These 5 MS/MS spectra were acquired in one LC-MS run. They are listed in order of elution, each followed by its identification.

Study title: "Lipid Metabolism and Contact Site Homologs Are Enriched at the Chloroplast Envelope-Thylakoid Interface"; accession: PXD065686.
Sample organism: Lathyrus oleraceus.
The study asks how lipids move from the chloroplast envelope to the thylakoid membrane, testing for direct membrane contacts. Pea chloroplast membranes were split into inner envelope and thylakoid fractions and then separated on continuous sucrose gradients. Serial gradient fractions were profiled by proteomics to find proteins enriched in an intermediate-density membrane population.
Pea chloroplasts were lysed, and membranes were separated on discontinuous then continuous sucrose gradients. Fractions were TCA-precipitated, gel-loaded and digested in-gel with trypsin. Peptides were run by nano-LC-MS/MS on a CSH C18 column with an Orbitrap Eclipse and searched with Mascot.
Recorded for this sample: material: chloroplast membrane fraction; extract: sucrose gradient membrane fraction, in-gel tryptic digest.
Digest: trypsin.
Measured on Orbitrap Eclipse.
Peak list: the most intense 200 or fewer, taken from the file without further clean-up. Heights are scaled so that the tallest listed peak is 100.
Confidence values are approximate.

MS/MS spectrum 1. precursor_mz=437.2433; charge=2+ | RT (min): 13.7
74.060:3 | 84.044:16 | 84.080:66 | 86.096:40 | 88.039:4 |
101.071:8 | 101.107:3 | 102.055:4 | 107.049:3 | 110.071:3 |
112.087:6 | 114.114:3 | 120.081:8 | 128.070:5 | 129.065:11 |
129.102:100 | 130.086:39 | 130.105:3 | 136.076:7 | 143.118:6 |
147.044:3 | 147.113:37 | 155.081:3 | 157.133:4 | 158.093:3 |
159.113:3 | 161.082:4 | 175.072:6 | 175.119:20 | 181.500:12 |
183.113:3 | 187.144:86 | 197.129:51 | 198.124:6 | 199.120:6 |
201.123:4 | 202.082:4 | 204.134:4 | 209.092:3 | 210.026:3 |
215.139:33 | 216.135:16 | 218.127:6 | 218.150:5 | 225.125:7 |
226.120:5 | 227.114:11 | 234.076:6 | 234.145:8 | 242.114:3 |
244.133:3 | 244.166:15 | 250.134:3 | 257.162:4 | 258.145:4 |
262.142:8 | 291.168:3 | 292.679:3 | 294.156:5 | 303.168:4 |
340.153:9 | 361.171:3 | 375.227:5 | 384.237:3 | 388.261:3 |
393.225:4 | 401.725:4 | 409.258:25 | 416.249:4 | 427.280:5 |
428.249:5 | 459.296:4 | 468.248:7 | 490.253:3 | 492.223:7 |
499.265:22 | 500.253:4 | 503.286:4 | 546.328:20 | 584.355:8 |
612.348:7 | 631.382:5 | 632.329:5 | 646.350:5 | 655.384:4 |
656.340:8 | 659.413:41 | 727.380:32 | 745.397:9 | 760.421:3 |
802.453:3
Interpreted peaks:
y1 +K: 147.113
y2 +D: 262.142
y3 +L: 375.227
y4 +D: 490.253
y5 +R: 646.350
y7 +GV: 802.453
y7++: 401.725
b2 +AG: 129.065
b4 +VR: 384.237
b5 +D: 499.265
b5++: 250.134
b6 +L: 612.348
b7 +D: 727.380
y1-H2O: 129.102
y1-NH3: 130.086
y2-H2O: 244.133
a2: 101.071
a6: 584.355
immonium K-NH3: 84.080
immonium L/I: 86.096
immonium D: 88.039
immonium K: 101.107
immonium R-NH3: 112.087
y1-H2O isotope: 130.105
Peptide call: AGVRDLDK
Posterior probability: 99%

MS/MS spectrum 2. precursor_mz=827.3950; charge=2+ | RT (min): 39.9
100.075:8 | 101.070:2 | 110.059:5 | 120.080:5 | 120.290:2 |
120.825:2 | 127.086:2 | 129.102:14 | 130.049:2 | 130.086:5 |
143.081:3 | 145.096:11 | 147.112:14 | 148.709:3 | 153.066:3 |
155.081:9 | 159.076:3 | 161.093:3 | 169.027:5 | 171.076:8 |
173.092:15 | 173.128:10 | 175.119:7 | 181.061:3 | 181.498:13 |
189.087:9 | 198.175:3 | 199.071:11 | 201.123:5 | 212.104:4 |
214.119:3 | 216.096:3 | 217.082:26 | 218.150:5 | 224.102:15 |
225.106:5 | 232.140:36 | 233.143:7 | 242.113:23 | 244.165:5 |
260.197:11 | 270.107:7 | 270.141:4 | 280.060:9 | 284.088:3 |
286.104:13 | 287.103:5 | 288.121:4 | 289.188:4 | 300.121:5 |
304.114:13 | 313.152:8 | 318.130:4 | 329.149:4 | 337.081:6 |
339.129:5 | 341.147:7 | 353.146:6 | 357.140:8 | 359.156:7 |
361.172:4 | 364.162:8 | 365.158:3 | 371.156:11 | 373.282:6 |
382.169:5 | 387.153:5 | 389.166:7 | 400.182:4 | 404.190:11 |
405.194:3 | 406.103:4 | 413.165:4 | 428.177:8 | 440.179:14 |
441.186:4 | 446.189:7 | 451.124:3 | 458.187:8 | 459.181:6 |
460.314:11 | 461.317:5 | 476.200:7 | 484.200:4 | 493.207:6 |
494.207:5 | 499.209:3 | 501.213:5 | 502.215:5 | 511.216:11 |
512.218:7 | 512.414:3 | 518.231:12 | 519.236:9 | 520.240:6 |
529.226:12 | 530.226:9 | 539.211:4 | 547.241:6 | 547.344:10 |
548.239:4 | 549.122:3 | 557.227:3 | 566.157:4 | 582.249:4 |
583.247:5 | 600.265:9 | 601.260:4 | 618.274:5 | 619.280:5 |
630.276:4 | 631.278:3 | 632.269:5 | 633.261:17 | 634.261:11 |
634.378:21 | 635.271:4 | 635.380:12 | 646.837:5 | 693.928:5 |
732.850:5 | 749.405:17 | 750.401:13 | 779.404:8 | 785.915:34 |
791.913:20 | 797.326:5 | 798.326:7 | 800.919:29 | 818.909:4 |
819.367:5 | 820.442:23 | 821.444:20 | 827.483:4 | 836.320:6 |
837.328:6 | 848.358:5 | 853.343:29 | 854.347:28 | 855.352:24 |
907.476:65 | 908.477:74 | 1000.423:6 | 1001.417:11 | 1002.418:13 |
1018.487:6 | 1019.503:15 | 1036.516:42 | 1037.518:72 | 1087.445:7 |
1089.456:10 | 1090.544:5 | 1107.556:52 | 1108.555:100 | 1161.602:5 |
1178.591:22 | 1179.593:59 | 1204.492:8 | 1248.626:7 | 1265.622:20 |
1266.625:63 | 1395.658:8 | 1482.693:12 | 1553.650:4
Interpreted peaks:
y1 +K: 147.112
y2 +L: 260.197
y3 +L: 373.282
y4 +S: 460.314
y5 +S: 547.344
y6 +S: 634.378
y7 +D: 749.405
y8 +A: 820.442
y9 +S: 907.476
y10 +E: 1036.516
y11 +A: 1107.556
y12 +A: 1178.591
y13 +S: 1265.622
b2 +AT: 173.092
b4 +SE: 389.166
b5 +S: 476.200
b6 +A: 547.241
b7 +A: 618.274
y1-H2O: 129.102
y1-NH3: 130.086
b2-H2O: 155.081
b3-H2O: 242.113
b4-H2O: 371.156
b5-H2O: 458.187
b6-H2O: 529.226
b7-H2O: 600.265
a2: 145.096
a4: 361.172
int. ESA-H2O: 270.107
int. SES-H2O: 286.104
int. ESA: 288.121
int. TSE-H2O: 300.121
int. SES: 304.114
int. TSE: 318.130
int. ESAA: 359.156
y4 isotope: 461.317
b6-H2O isotope: 530.226
y6 isotope: 635.380
y8 isotope: 821.444
y9 isotope: 908.477
Peptide call: ATSESAAESADSSSLLK
Posterior probability: 99%

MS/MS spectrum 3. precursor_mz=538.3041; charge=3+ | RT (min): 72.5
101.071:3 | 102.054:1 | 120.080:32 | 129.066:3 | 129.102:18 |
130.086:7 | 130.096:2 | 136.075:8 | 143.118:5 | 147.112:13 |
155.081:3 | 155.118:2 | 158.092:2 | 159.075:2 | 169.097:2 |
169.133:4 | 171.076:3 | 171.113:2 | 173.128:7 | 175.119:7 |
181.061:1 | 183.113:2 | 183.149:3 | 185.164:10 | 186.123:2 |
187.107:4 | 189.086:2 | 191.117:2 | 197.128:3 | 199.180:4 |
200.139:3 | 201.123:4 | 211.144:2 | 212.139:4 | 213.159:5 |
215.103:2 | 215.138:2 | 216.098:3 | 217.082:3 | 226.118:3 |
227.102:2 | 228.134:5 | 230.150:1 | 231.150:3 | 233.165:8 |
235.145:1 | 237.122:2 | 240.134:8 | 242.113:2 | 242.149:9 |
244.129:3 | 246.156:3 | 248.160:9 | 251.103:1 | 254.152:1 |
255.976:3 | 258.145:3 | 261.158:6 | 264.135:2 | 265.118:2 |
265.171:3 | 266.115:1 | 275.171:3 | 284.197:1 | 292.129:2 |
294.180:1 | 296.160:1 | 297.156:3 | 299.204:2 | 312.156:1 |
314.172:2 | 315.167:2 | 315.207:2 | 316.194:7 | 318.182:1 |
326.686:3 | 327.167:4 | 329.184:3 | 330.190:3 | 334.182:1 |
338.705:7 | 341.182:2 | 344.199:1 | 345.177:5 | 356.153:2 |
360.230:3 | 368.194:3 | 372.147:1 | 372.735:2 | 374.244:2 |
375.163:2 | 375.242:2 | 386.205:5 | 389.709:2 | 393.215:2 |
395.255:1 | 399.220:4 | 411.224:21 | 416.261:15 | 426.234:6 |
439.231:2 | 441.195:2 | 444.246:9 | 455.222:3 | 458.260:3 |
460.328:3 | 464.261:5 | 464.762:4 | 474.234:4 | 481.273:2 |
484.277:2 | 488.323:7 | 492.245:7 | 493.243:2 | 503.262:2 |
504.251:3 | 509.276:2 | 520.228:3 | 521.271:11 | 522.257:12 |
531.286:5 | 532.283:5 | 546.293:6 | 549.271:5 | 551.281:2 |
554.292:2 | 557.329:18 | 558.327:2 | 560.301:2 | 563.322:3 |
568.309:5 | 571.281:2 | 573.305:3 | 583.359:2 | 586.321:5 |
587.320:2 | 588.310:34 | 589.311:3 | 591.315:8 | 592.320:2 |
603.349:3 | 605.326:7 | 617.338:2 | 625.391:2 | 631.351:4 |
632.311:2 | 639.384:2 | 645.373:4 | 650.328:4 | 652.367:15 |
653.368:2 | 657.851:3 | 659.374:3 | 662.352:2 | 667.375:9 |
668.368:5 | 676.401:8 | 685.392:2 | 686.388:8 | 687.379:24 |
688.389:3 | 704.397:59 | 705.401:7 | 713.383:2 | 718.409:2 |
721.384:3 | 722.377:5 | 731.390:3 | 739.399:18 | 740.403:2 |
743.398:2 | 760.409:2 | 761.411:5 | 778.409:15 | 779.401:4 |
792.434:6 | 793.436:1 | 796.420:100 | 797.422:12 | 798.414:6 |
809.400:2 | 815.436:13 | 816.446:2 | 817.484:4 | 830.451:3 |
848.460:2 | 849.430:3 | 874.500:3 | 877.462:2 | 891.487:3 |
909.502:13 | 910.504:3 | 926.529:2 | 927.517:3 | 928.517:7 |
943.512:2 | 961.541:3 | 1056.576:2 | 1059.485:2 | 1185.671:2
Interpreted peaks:
y1 +K: 147.112
y2 +T: 248.160
y3 +Y: 411.224
y5 +LQ: 652.367
y5++: 326.686
y6 +S: 739.399
y7 +G: 796.420
y8 +I: 909.502
y9 +F: 1056.576
b2 +TD: 217.082
b3 +K: 345.177
b4 +V: 444.246
b5 +L: 557.329
b6 +F: 704.397
b7 +I: 817.484
b8 +G: 874.500
b9 +S: 961.541
b9++: 481.273
y1-H2O: 129.102
y1-NH3: 130.086
y2-H2O: 230.150
y3-H2O: 393.215
y4-H2O: 521.271
y4-NH3: 522.257
y6-H2O: 721.384
y6-NH3: 722.377
y7-H2O: 778.409
y7-H2O++: 389.709
y8-H2O: 891.487
b3-H2O: 327.167
b4-H2O: 426.234
b6-H2O: 686.388
a2: 189.086
a6: 676.401
int. IG-CO: 143.118
int. IG: 171.113
int. SL-CO: 173.128
int. SL-H2O: 183.113
int. VL-CO: 185.164
int. SL: 201.123
int. VL: 213.159
int. LF-CO: 233.165
int. YT-CO: 237.122
int. IGS-H2O: 240.134
int. LQ: 242.149
int. DK: 244.129
int. IGS: 258.145
int. LF: 261.158
int. QY-CO: 264.135
int. YT: 265.118
int. QY: 292.129
int. FIG: 318.182
int. SLQ: 329.184
int. VLF: 360.230
int. LFI: 374.244
int. GSLQ: 386.205
int. KVLF: 488.323
int. SLQY: 492.245
immonium Q: 101.071
immonium F: 120.080
immonium Y: 136.075
y5 isotope: 653.368
b6 isotope: 705.401
y6 isotope: 740.403
y7 isotope: 797.422
y8 isotope: 910.504
Peptide call: TDKVLFIGSLQYTK
Posterior probability: 99%

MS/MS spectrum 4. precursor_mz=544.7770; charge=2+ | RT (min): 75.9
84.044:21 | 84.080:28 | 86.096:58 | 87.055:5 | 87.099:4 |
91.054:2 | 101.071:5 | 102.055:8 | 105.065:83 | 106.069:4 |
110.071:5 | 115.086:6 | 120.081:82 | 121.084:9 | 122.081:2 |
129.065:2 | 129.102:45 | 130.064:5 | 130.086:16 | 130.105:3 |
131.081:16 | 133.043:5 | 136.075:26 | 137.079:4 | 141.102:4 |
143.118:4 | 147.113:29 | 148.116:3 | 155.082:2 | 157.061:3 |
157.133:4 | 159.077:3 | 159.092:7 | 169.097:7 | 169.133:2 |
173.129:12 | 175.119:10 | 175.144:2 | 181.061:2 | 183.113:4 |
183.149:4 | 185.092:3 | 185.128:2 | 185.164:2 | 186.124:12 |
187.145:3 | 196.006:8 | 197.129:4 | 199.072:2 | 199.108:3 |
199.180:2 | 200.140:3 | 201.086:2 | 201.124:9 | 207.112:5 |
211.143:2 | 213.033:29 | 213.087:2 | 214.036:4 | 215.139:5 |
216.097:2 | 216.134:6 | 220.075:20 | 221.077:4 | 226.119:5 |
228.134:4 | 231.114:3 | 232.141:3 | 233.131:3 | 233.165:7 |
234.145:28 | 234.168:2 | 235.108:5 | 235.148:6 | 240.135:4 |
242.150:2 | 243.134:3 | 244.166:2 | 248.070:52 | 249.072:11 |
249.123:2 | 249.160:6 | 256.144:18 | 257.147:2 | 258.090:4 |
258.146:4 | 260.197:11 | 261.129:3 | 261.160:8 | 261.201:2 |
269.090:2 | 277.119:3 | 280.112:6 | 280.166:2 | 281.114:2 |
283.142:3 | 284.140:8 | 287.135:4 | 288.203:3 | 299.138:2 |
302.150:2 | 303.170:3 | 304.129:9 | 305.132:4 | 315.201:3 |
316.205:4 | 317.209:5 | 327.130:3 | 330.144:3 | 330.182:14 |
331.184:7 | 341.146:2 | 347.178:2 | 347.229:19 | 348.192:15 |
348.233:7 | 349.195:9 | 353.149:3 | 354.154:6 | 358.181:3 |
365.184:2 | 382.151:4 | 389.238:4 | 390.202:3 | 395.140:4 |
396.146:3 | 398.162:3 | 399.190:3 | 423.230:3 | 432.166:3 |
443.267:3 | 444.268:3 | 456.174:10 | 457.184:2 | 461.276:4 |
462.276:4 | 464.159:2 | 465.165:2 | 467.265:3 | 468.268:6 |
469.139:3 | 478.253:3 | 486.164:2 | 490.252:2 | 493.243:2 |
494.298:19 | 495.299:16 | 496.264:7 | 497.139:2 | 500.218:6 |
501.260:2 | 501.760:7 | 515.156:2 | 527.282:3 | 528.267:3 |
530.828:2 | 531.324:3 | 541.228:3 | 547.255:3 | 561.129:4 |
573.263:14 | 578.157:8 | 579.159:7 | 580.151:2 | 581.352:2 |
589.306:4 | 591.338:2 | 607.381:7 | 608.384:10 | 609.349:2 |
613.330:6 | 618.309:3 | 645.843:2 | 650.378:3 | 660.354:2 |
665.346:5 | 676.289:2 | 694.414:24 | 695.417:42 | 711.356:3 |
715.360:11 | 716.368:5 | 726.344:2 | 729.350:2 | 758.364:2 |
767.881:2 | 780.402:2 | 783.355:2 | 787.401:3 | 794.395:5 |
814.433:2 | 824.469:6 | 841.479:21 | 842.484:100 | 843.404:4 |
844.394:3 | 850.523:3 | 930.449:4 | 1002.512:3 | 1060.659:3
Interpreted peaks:
y1 +K: 147.113
y2 +S: 234.145
y3 +L: 347.229
y4 +F: 494.298
y5 +I: 607.381
y6 +S: 694.414
y7 +F: 841.479
y8++ +C[Carbamidomethyl]: 501.260
b2 +SC[Carbamidomethyl]: 248.070
b3 +F: 395.140
y1-H2O: 129.102
y1-NH3: 130.086
y2-H2O: 216.134
b4-H2O: 464.159
a2: 220.075
int. FSI-H2O: 330.182
int. FSI: 348.192
int. SIFL: 461.276
immonium K-NH3: 84.080
immonium L/I: 86.096
immonium F: 120.081
immonium C(cam): 133.043
immonium L/I isotope: 87.099
immonium F isotope: 121.084
y1-H2O isotope: 130.105
y1 isotope: 148.116
a2 isotope: 221.077
y2 isotope: 235.148
b2 isotope: 249.072
y3 isotope: 348.233
Peptide call: SC[Carbamidomethyl]FSIFLSK
Posterior probability: 99%

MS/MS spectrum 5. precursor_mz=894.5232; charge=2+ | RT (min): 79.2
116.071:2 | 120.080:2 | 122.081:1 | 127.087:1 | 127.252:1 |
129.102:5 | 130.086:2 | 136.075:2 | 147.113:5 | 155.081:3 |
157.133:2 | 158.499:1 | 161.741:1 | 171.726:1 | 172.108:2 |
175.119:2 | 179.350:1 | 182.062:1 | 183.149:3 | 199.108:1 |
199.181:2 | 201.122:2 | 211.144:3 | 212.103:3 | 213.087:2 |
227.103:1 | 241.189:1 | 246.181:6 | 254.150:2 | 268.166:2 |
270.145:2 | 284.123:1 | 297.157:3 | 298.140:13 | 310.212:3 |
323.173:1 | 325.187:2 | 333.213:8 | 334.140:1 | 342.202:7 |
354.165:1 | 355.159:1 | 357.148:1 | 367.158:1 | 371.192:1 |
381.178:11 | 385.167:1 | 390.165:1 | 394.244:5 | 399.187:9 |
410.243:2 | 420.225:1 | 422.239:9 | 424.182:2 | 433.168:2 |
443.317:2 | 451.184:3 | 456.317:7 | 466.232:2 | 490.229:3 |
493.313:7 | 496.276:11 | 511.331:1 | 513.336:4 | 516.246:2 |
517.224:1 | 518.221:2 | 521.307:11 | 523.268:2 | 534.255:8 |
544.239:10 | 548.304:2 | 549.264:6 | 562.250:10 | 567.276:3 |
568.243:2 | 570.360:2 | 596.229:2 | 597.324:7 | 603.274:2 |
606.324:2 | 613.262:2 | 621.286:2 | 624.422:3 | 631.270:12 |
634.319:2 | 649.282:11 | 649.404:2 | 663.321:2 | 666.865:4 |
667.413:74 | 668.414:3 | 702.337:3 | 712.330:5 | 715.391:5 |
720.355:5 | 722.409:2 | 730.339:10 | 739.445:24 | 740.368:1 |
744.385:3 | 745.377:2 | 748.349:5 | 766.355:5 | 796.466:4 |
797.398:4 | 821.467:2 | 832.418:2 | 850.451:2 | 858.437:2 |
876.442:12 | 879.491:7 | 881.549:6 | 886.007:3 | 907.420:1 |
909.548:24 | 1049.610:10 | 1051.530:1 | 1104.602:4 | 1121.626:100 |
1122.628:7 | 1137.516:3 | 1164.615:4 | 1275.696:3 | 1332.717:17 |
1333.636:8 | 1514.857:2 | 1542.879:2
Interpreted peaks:
y1 +K: 147.113
y2 +V: 246.181
y4 +PL: 456.317
y5 +G: 513.336
y6 +G: 570.360
y7 +P: 667.413
y9 +PD: 879.491
y12 +DGL: 1164.615
b5: 511.331
b6 +I: 624.422
b7 +D: 739.445
b8 +G: 796.466
b9 +L: 909.548
b11 +PD: 1121.626
b13 +PG: 1275.696
b14 +G: 1332.717
b14++: 666.865
b15++ +P: 715.391
b17++ +LV: 821.467
y1-H2O: 129.102
y1-NH3: 130.086
b11-NH3: 1104.602
a9: 881.549
p-NH3++: 886.007
int. PG-CO: 127.087
int. PG: 155.081
int. LP-CO: 183.149
int. LP: 211.144
int. PGG: 212.103
int. PD: 213.087
int. GLP: 268.166
int. PLV: 310.212
int. GGPL: 325.187
int. PDPG: 367.158
int. AAID: 371.192
int. PGGPL: 422.239
int. PDPGG: 424.182
int. PGGPLV: 521.307
y7 isotope: 668.414
b11 isotope: 1122.628
Peptide call: RLVAAIDGLPDPGGPLVK
Posterior probability: 99%